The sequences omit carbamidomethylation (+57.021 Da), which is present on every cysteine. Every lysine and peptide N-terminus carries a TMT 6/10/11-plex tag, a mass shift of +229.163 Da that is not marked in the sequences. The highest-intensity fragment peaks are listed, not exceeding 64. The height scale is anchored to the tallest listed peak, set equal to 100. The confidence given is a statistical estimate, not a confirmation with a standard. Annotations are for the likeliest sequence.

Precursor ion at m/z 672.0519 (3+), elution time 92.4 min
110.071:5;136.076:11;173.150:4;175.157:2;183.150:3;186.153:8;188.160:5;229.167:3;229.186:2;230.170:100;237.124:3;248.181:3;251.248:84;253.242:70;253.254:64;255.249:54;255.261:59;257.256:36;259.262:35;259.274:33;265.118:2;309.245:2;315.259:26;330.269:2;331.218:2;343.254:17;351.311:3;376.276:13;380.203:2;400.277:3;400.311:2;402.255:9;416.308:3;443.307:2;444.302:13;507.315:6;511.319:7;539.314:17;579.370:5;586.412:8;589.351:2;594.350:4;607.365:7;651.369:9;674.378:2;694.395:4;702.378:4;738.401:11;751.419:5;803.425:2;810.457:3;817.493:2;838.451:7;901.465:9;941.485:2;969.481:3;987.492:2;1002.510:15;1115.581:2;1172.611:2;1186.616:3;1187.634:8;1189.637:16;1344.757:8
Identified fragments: y1 +K = 376.276 | y3 +PL = 586.412 | y6 +GSS = 817.493 | b1 +T = 331.218 | b2 +A = 402.255 | b3 +H = 539.314 | b4 +Y = 702.378 | b5 +T = 803.425 | a3 = 511.319 | a4 = 674.378 | immonium H = 110.071 | immonium Y = 136.076 | cleaved tag = 230.170
Rank 1: TAHYTPIPSGSSPLK
Match confidence: good, 90%
Elemental formula: C86[13C]8H150N20[15N]2O26
Explained intensity: 21%
Protein match: Dyskerin-like domain-containing protein (MGAL_10B092275A, A0A8B6CMR2)
Organism: Mytilus galloprovincialis
Observed mass: 2013.134 Da
Order taken from the database: P6-S9, G10-S12, P13-L14
Probably co-isolated: ITYSGSMK, 2+, precursor 672.88. Ions: b2 = 444.302 | y2 = 507.315 | y3 = 594.350 | b3 = 607.365 | y4 = 651.369 | b4 = 694.395 | y5 = 738.401 | b5 = 751.419 | b6 = 838.451 | y6 = 901.465 | y7 = 1002.510

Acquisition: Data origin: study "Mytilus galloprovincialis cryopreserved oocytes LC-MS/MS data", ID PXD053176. This sample is of Mytilus galloprovincialis origin. Experimental condition: material: oocytes; multiplexed conditions: seawater control, DMSO 1.5 M, ethylene glycol 1.5 M, each cryoprotectant with flash freezing or monitored slow freezing; fraction: 6. Cleavage enzyme: trypsin. The instrument was LTQ Orbitrap Elite.